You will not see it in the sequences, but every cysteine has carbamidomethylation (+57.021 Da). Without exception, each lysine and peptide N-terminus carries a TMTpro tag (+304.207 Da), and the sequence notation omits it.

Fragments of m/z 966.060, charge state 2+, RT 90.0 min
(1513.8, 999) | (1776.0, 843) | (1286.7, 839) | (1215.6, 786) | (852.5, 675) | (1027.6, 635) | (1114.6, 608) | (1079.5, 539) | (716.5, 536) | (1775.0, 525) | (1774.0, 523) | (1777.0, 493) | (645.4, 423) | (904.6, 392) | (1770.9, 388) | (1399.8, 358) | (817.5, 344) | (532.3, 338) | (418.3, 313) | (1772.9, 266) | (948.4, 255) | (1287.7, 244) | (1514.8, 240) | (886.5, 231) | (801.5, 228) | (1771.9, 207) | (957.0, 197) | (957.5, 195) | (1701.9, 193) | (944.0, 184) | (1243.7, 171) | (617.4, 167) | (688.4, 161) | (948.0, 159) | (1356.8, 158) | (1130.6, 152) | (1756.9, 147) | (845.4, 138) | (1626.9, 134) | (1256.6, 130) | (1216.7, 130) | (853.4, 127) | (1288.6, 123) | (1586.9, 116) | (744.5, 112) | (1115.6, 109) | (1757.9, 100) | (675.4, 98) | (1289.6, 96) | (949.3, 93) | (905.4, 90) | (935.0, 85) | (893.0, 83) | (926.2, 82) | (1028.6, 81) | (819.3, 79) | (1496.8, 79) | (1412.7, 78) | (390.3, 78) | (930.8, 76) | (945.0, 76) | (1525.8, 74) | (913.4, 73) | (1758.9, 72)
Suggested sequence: LNLATSPEILTEAVR, 0.99
Molecular formula: C79[13C]7H148N20[15N]2O27
Theoretical neutral mass: 1930.1060 Da
Cleavages seen: 11 of 14
Fragment annotation:
y(14) 1513.8
y(12) 1286.7
y(11) 1215.6
y(9) 1027.6
y(10) 1114.6
b(4) 716.5
b(3) 645.4
b(6) 904.6
y(13) 1399.8
b(5) 817.5
b(2) 532.3
b(1) 418.3
y(12) iso1 1287.7
y(14) iso1 1514.8
b(6)-H2O 886.5
y(7) 801.5
prec-H2O++ 957.0
b(9) 1243.7
a(3) 617.4
y(6) 688.4
b(10) 1356.8
b(8) 1130.6
b(14) 1756.9
y(11) iso1 1216.7
b(12) 1586.9
y(10) iso1 1115.6
b(14) iso1 1757.9
b(6) iso1 905.4
y(9) iso1 1028.6
y(14)-NH3 1496.8
a(1) 390.3
y(8)-NH3 913.4

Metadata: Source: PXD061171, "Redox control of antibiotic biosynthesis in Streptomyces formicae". Species: Streptomyces formicae. Sample details: material: whole-cell biomass; medium: SFM agar; time: 5 days growth. Digest: trypsin. Instrument and fragmentation method: Orbitrap Eclipse, CID. Fragment masses are of low resolution, good to about 0.5 m/z.